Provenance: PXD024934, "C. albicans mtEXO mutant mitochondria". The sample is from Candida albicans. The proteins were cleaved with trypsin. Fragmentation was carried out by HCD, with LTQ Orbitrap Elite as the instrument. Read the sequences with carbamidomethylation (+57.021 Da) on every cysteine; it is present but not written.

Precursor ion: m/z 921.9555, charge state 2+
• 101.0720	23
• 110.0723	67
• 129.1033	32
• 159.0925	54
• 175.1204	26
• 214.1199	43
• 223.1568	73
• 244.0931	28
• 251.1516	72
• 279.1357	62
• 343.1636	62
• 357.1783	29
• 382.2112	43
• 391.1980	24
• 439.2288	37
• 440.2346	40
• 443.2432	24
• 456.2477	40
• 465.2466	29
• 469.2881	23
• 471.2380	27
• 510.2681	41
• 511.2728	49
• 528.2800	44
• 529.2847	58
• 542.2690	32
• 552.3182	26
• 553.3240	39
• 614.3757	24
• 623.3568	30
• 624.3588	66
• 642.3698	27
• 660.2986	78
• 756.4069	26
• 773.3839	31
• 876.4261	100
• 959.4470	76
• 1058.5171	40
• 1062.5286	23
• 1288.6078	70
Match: VNELVTEVGELPGDESR, probability 90%
Elemental formula: C77H127N21O31
Calculated monoisotopic mass: 1841.9007 Da
Bond coverage: 10 of 16
Protein: Clathrin light chain (CLC1, Q5AMQ2)
Position in protein: 183-199
Organism: Candida albicans
Measured neutral mass: 1841.896 Da
Peak annotations:
175.1204 → y1
214.1199 → b2
343.1636 → b3
357.1783 → NEL internal
391.1980 → y3
456.2477 → b4
660.2986 → y6
773.3839 → y7
959.4470 → y9
1058.5171 → y10
1288.6078 → y12